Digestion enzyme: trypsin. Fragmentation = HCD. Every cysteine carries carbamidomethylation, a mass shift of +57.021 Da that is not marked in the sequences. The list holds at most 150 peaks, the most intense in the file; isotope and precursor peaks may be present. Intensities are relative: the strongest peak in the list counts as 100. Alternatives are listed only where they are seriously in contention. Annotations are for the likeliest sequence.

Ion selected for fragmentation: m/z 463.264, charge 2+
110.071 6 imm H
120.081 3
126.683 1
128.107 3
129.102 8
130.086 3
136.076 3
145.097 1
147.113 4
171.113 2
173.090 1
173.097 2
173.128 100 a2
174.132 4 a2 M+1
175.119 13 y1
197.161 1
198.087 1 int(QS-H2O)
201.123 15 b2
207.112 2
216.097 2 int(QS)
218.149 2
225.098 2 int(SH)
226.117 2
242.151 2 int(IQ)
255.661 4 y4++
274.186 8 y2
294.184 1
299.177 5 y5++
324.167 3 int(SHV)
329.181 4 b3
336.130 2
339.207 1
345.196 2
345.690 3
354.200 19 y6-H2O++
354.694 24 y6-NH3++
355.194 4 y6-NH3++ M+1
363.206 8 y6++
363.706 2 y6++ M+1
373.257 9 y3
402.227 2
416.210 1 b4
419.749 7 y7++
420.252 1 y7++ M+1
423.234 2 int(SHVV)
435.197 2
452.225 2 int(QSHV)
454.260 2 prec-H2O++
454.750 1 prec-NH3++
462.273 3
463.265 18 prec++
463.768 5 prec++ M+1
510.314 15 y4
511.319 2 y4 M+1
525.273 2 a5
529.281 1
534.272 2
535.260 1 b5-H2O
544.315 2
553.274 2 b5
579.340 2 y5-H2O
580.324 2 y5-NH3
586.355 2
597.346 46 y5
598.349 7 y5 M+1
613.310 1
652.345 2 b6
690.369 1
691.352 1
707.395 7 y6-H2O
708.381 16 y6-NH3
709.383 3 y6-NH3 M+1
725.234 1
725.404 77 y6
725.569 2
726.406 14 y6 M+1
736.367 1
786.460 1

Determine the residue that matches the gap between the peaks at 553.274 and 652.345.
The observed gap, 99.071, agrees with the residue mass of valine (V), 99.068.

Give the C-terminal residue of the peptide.
The residue is arginine (R).

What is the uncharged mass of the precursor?
Taking the proton mass 1.00728 off the m/z and then multiplying by 2 gives 924.513 Da.

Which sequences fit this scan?
1. SIQSHVVR [very high, 99%]

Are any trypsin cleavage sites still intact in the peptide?
There are none.